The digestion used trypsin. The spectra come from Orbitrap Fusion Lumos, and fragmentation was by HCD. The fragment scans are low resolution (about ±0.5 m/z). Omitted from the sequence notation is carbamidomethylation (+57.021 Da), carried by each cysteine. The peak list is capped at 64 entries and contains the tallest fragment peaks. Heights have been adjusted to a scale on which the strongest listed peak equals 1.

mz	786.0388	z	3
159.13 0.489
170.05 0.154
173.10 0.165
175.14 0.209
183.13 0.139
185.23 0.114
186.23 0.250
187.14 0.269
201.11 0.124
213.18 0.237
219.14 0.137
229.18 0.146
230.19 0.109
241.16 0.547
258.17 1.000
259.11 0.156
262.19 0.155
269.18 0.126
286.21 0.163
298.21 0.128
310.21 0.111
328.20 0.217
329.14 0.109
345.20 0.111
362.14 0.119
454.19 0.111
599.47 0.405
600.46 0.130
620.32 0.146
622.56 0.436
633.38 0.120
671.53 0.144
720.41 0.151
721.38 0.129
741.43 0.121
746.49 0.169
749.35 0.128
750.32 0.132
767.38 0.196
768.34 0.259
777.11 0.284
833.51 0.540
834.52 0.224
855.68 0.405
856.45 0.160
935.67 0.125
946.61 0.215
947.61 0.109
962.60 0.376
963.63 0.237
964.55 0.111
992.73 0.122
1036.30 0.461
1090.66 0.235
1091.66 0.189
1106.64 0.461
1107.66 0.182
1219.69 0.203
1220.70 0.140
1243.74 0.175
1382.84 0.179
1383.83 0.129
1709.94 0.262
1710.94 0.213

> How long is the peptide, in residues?
Its length is 20 residues.

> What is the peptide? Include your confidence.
{"WVSGGCPDDYEKESFPTLLR": 0.99}

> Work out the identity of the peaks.
175.14 → y1
599.47 → y5
746.49 → y6
833.51 → y7
962.60 → y8
1090.66 → y9
1219.69 → y10
1382.84 → y11
749.35 → y12^2
1709.94 → y14
855.68 → y14^2
935.67 → y15^2
992.73 → y17^2
1036.30 → y18^2
286.21 → b2
187.14 → b3^2
258.17 → a2
345.20 → a3
159.13 → W immonium
600.46 → y5+i
834.52 → y7+i
963.63 → y8+i
1220.70 → y10+i
1383.83 → y11+i
1710.94 → y14+i